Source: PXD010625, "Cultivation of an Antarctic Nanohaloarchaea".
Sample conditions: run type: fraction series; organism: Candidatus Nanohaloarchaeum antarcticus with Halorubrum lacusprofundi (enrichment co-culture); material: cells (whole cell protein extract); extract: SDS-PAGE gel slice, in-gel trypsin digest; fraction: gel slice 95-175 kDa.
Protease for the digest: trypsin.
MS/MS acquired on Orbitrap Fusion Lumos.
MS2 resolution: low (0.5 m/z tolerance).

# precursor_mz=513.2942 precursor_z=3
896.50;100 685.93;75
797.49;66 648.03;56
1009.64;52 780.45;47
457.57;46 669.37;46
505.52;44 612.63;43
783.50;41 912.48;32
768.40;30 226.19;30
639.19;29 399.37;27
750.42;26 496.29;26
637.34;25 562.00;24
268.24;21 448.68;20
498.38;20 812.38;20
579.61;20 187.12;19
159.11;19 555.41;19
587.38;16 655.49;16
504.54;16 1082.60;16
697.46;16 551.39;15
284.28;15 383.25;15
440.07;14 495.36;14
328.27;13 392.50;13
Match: GSVATLLVQNGTLHK
Chance of being right: 99%
Modifications: none | Share of listed intensity explained: 50% | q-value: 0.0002 | Precursor neutral mass: 1536.861 Da | Residues the ladder does not order: G1-S2, T12-L13, H14-K15
Peak assignments:
m/z 896.50: y8
m/z 797.49: y7
m/z 648.03: y12++
m/z 1009.64: y9
m/z 669.37: y6
m/z 505.52: y9++
m/z 612.63: y11++
m/z 226.19: b3-H2O
m/z 399.37: y7++
m/z 496.29: y9-H2O++
m/z 562.00: y10++
m/z 448.68: y8++
m/z 498.38: y4
m/z 555.41: y5
m/z 697.46: y13++
m/z 284.28: y2